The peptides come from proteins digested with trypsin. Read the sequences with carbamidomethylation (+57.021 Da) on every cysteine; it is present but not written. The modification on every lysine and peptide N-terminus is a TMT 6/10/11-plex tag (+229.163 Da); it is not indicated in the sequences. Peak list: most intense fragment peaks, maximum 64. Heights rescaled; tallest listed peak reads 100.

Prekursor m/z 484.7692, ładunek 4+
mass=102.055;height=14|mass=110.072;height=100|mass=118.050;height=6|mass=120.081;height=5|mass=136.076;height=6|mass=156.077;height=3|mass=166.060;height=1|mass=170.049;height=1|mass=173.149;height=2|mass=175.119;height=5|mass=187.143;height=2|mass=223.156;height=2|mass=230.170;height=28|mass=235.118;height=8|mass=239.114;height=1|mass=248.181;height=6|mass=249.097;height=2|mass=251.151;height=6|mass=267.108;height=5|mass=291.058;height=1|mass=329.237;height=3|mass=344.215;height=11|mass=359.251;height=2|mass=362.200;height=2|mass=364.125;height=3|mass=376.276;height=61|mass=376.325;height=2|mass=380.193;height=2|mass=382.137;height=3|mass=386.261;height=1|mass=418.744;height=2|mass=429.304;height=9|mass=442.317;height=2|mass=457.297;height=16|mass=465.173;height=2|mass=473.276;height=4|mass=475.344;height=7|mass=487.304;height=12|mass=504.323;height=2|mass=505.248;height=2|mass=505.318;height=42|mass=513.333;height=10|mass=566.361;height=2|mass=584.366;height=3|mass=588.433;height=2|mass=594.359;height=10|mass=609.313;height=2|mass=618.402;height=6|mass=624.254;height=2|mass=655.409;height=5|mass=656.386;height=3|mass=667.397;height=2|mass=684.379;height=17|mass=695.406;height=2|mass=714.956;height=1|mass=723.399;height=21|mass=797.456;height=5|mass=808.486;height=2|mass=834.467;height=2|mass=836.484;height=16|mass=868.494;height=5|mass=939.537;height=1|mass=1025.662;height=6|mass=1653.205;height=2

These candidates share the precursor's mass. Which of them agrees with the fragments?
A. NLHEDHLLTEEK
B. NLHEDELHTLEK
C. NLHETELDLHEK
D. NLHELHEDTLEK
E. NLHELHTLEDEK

Choose D, NLHELHEDTLEK.

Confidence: almost certain, 99%
Peak identities:
immonium E	102.06
immonium H	110.07
LH-CO internal	223.16
cleaved tag	230.17
HE-CO internal	239.11
HE-H2O internal	249.10
LH internal	251.15
HE internal	267.11
b1	344.22
y1-NH3	359.25
b4 2+	362.20
HED-H2O internal	364.13
y1	376.28
LHE internal	380.19
HED internal	382.14
b5 2+	418.74
a2	429.30
b2	457.30
y2-H2O	487.30
y2	505.32
a3	566.36
b3	594.36
b8 2+	609.31
y3	618.40
a4	695.41
b4	723.40
a5	808.49
y5	834.47
b5	836.48